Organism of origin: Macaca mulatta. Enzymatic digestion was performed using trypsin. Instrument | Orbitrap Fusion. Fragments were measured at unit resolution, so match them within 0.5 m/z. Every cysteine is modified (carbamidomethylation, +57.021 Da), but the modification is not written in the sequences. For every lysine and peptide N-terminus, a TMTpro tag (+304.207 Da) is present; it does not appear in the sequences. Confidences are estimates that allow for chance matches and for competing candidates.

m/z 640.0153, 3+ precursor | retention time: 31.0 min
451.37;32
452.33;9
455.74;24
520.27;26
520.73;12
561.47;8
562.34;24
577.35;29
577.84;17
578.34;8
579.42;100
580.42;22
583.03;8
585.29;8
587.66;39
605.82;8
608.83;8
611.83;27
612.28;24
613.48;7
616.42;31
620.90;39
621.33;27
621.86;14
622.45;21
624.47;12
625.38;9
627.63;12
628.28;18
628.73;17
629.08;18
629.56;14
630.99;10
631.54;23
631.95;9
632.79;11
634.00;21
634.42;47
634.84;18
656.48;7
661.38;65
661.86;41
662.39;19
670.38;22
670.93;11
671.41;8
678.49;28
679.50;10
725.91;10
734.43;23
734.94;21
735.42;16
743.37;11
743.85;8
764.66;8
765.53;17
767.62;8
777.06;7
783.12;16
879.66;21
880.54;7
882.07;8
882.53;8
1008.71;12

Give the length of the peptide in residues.
It contains 11 residues.

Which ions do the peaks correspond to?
{"y_1 +K": 451.37, "y_2 +Q": 579.42, "y_3 +V": 678.49, "y_4 +S": 765.53, "y_5 +N": 879.66, "y_6 +E": 1008.71, "y_10²⁺": 743.37, "b_5²⁺": 455.74, "b_6²⁺ +E": 520.27, "b_7²⁺ +N": 577.35, "b_8²⁺ +S": 620.90, "b_9²⁺ +V": 670.38, "a_3": 616.42, "b_9-H2O²⁺ or y_3-NH3": 661.38, "b_10²⁺ or y_10-H2O²⁺": 734.43, "prec-H2O³⁺": 634.42, "y_1 iso1": 452.33, "y_2 iso1": 580.42, "y_3 iso1": 679.50, "y_5 iso1": 880.54}

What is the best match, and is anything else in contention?
QPNHEENSVQK, 99%

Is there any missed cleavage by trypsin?
None present.

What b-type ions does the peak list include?
b5, b6, b7, b8 and b9.

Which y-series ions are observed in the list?
y1, y2, y3, y4, y5, y6 and y10.

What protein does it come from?
Semenogelin-2 (SEMG2, Q95196), residues 301 to 311 (not unique: other genes encoding it, 1).